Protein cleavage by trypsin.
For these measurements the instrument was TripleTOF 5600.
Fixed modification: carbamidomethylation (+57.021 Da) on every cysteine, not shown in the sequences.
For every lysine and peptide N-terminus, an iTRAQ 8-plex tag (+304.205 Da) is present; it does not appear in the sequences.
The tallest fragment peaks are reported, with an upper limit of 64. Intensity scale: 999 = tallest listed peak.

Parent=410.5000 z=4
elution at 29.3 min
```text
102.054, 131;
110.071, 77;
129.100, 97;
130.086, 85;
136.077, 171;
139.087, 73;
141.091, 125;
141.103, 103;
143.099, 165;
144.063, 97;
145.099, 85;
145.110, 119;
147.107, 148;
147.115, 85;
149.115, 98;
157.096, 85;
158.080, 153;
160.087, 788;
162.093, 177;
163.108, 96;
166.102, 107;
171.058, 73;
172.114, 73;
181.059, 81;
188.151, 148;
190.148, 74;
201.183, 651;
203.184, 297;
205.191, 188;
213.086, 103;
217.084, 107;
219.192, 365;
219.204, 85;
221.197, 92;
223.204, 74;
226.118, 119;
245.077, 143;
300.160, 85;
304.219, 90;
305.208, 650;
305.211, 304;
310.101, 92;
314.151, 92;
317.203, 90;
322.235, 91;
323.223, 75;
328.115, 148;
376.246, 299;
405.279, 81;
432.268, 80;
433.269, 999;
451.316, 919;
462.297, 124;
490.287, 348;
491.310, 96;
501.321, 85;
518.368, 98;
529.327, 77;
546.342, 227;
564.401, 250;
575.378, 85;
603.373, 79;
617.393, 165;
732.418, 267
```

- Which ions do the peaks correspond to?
  102.054 immonium E; 305.211 cleaved tag; 405.279 a1; 433.269 b1; 451.316 y1; 529.327 b2-NH3; 564.401 y2; 617.393 b3; 732.418 b4

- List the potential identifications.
    QLADETLLK	99%

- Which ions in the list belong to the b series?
  b1, b3 and b4.

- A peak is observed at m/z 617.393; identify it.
  The identity of the m/z 617.393 peak is b3: the first 3 residues (QLA), charge 1+.

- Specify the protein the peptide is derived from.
  Lamin-B1 (Lmnb1, P14733), residues 184 to 192.

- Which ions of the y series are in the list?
  y1 and y2.